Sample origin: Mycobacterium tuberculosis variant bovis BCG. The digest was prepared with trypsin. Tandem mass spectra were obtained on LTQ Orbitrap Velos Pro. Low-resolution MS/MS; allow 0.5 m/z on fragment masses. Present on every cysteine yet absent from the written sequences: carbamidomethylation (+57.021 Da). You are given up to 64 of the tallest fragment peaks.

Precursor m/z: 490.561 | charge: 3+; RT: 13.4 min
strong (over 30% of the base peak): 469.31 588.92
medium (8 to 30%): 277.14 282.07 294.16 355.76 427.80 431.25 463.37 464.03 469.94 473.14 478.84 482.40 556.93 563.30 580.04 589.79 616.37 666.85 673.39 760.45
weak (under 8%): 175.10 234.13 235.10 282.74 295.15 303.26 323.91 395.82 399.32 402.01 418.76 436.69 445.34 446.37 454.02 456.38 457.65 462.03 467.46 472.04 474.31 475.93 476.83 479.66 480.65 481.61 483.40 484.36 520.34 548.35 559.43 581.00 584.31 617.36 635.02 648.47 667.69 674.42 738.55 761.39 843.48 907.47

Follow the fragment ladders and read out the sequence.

Precursor neutral mass is 1468.661 Da (m/z 490.561, charge state 3+).

y ladder, starting at 19.018 for water plus a proton, read from the C-terminus:
y1 175.10: +156.08 = R
y2 303.26: +128.16 = K/Q
y3 431.25: +127.99 = K/Q
y4 559.43: +128.18 = K/Q
y5 616.37: +56.94 = G
y6 673.39: +57.02 = G
y7 760.45: +87.06 = S
y8 907.47: +147.02 = tentatively F, or M(+15.99)
What is left from the last y ion to MH+: 562.20 = residues left unassigned

In the b series, reading runs from the N-terminus and begins at a proton (1.007):
b2 294.16: +293.15 = a gap that fits H + R (order open)
b ion 563.30: +269.14 = a gap that fits L/I + R (order open)

Reading, N- to C-terminus: (293.15 Da)(269.14 Da)(147.02 Da)SGG(K/Q)(K/Q)(K/Q)R (unresolved stretches are given as masses).

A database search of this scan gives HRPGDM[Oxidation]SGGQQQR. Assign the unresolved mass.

- HR: calculated 293.160, observed 293.15
- PGD: calculated 269.101, observed 269.14
- M[Oxidation]: calculated 147.035, observed 147.02
Calculated mass 1468.659 Da; observed 1468.661 Da.

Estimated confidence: 99%
Annotated peaks:
m/z 175.10: y1
m/z 277.14: b2-NH3
m/z 282.07: b5²⁺
m/z 294.16: b2
m/z 303.26: y2
m/z 355.76: b6²⁺
m/z 399.32: b7²⁺
m/z 427.80: b8²⁺
m/z 431.25: y3
m/z 456.38: b9²⁺
m/z 520.34: b10²⁺
m/z 559.43: y4
m/z 563.30: b5
m/z 584.31: b11²⁺
m/z 588.92: y11²⁺
m/z 616.37: y5
m/z 617.36: y5 13C
m/z 648.47: b12²⁺
m/z 666.85: y12²⁺
m/z 673.39: y6
m/z 674.42: y6 13C
m/z 760.45: y7
m/z 761.39: y7 13C
m/z 907.47: y8